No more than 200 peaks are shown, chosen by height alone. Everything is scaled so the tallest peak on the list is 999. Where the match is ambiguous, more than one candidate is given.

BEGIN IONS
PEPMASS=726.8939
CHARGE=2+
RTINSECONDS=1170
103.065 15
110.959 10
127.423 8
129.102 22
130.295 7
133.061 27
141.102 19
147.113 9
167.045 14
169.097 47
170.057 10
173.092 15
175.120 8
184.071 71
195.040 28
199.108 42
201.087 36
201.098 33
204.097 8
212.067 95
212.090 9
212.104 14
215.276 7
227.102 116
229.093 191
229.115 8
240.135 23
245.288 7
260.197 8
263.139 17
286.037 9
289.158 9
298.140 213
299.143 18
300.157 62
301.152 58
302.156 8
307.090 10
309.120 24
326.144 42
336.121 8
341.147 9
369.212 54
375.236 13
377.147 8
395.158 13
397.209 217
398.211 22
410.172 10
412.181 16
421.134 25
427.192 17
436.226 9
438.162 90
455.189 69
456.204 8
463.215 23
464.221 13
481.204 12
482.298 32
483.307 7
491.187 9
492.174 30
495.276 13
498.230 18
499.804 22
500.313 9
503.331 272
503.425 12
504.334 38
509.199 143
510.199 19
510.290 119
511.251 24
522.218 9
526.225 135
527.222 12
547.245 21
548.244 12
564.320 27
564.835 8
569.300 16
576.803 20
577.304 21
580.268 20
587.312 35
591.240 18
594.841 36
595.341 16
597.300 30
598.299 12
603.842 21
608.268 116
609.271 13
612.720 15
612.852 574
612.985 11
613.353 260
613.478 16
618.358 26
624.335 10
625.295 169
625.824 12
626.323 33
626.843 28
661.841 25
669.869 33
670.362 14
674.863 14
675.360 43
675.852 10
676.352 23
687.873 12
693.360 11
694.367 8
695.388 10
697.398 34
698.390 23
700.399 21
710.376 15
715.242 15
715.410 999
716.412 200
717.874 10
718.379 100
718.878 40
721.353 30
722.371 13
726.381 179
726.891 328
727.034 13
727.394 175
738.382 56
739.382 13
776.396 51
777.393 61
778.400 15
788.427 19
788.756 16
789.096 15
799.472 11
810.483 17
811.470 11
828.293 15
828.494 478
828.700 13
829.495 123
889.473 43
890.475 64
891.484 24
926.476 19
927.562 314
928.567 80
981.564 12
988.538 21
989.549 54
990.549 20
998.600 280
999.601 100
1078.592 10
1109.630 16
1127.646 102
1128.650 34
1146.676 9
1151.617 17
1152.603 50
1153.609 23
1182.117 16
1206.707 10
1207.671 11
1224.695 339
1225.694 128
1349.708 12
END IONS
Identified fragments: 147.113 is y1 | 260.197 is y2 | 503.331 is y4 | 618.358 is y5 | 715.410 is y6 | 828.494 is y7 | 927.562 is y8 | 998.600 is y9 | 499.804 is y9^2 | 1127.646 is y10 | 564.320 is y10^2 | 1224.695 is y11 | 612.852 is y11^2 | 669.869 is y12^2 | 229.093 is b2 | 326.144 is b3 | 455.189 is b4 | 526.225 is b5 | 625.295 is b6 | 738.382 is b7 | 597.300 is b11^2 | 129.102 is y1-18 | 697.398 is y6-18 | 698.390 is y6-17 | 810.483 is y7-18 | 811.470 is y7-17 | 981.564 is y9-17 | 1109.630 is y10-18 | 1207.671 is y11-17 | 603.842 is y11-18^2 | 212.067 is b2-17 | 309.120 is b3-17 | 438.162 is b4-17 | 509.199 is b5-17 | 608.268 is b6-17 | 721.353 is b7-17 | 201.098 is a2 | 427.192 is a4 | 498.230 is a5 | 718.379 is prec-17^2 | 726.891 is prec^2 | 199.108 is PE-28 internal | 212.104 is NP internal | 227.102 is PE internal | 298.140 is PEA internal | 341.147 is NPE internal | 397.209 is PEAV internal | 412.181 is NPEA internal | 510.290 is PEAVI internal | 299.143 is PEA internal isotope | 398.211 is PEAV internal isotope | 504.334 is y4 isotope | 510.199 is b5-17 isotope | 609.271 is b6-17 isotope | 613.353 is y11^2 isotope | 716.412 is y6 isotope | 718.878 is prec-17^2 isotope | 727.394 is prec^2 isotope | 739.382 is b7 isotope | 829.495 is y7 isotope | 928.567 is y8 isotope | 999.601 is y9 isotope | 1128.650 is y10 isotope | 1225.694 is y11 isotope
Call: NNPEAVIPDSRLK
Certainty: confident, 99%
Formula: C62H105N19O21
Precursor mass error: +0.0 ppm
Bond coverage: 11 of 12
Apparently also in the isolation window: AEVYVLTKEEGGR (2+), giving 175.120 is y1 | 201.087 is b2 | 300.157 is b3 | 547.245 is y5 | 889.473 is y8 | 988.538 is y9

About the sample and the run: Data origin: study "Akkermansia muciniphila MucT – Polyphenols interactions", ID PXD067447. Sample organism: Akkermansia muciniphila ATCC BAA-835. Sample conditions: strain: MucT (ATCC BAA-835); material: cells; medium: basal medium; treatment: vehicle control; time: 21 h. Proteolytic enzyme: trypsin. The fragmentation method was HCD, and the measurements were made on Orbitrap Exploris 480.